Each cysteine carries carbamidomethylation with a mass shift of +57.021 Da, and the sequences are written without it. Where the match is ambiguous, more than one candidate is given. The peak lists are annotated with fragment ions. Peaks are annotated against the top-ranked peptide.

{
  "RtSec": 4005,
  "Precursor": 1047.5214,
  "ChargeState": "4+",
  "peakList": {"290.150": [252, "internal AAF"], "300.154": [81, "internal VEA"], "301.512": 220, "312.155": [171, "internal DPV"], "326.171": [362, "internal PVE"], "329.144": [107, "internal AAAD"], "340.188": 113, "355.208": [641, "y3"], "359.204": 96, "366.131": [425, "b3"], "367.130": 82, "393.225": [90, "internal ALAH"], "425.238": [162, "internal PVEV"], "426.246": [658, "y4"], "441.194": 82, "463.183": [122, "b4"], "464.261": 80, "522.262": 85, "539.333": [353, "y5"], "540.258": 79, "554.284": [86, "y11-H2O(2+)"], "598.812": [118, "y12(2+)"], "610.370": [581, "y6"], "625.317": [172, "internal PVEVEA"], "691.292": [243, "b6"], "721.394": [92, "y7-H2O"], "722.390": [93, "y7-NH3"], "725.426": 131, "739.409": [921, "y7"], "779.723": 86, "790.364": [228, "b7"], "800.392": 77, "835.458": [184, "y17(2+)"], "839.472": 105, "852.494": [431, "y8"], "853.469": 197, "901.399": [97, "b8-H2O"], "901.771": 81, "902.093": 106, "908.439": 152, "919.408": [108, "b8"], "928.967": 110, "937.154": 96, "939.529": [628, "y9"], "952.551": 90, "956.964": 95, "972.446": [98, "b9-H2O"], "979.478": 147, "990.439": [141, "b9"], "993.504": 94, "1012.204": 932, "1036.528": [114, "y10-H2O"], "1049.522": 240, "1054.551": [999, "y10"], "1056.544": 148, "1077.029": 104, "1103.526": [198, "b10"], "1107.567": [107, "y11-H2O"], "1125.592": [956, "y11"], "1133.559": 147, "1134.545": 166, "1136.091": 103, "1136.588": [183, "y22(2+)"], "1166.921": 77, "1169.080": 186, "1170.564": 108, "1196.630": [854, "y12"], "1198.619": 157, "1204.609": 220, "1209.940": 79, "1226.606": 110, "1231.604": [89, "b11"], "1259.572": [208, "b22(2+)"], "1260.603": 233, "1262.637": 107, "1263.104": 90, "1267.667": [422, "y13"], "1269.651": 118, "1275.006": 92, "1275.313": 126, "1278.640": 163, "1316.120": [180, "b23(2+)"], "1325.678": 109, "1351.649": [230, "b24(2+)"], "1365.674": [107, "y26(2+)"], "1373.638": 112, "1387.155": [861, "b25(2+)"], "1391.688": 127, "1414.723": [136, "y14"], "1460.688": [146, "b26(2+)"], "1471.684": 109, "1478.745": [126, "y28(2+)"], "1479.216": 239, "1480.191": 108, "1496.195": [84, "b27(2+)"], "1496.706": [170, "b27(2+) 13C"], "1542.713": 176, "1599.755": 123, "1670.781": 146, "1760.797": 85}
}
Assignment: SYDPVEVEALKPEEIESMRDEALAAFAAADSLEALAHAK (confidence 99%)
Theoretical neutral mass: 4186.0416 Da | Error: +3.5 ppm | Share of listed intensity explained: 65% | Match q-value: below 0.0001 | Precursor neutral mass: 4186.056 Da

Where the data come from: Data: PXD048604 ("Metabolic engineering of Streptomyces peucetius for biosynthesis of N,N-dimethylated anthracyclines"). The sample material stems from Streptomyces peucetius subsp. caesius. Protein digestion was performed with trypsin. Spectra were acquired by HCD fragmentation; the instrument was Q Exactive HF.